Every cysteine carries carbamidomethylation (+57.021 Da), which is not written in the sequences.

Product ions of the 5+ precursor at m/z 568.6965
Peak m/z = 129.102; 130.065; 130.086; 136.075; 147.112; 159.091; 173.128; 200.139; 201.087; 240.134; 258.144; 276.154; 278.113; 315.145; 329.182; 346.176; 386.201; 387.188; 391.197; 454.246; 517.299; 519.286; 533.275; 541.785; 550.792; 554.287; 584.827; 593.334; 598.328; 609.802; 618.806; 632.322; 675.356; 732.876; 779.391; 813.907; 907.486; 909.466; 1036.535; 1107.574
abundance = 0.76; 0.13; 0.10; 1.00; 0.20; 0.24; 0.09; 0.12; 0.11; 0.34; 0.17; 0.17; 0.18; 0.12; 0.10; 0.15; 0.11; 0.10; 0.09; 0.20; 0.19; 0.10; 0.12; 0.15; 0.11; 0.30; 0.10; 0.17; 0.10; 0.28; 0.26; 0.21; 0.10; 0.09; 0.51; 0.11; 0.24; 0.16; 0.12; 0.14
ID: EKAKELWQSIYNLEAEKFDLQEK
How sure: 0.99
Mods: none | Molecular formula: C129H199N31O41 | Calculated mass: 2838.4440 Da | Precursor error: +0.8 ppm | Explained intensity: 88% | Backbone bonds with an ion: 14 of 22 | Protein: Troponin T, cardiac muscle (TNNT2, P45379) | Species: Homo sapiens | Observed mass: 2838.446 Da
Ions assigned: 147.11 -> y1, 276.15 -> y2, 517.30 -> y4, 632.32 -> y5, 779.39 -> y6, 907.49 -> y7, 454.25 -> y7++, 1036.54 -> y8, 346.18 -> y8+++, 1107.57 -> y9, 554.29 -> y9++, 618.81 -> y10++, 675.36 -> y11++, 813.91 -> y13++, 258.14 -> b2, 329.18 -> b3, 550.79 -> b9++, 129.10 -> y1-H2O, 130.09 -> y1-NH3, 386.20 -> y3-H2O, 387.19 -> y3-NH3, 609.80 -> y10-H2O++, 240.13 -> b2-H2O, 541.79 -> b9-H2O++, 598.33 -> b10-H2O++, 200.14 -> KA internal, 201.09 -> EA internal, 278.11 -> YN internal, 315.15 -> WQ internal, 391.20 -> IYN internal, 136.08 -> imm(Y), 159.09 -> imm(W)

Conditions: organism=Homo sapiens. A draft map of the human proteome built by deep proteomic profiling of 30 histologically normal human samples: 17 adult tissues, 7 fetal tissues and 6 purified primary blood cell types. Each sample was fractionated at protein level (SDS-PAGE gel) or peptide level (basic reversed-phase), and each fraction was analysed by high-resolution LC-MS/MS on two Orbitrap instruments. Conditions of this sample: clinical group: histologically normal; time: fetal; material: heart; extract: basic reversed-phase peptide fractionation; method: basic reversed-phase fractionation, LTQ Orbitrap Elite; fraction: 12. The protease here was trypsin. Fragmentation | HCD.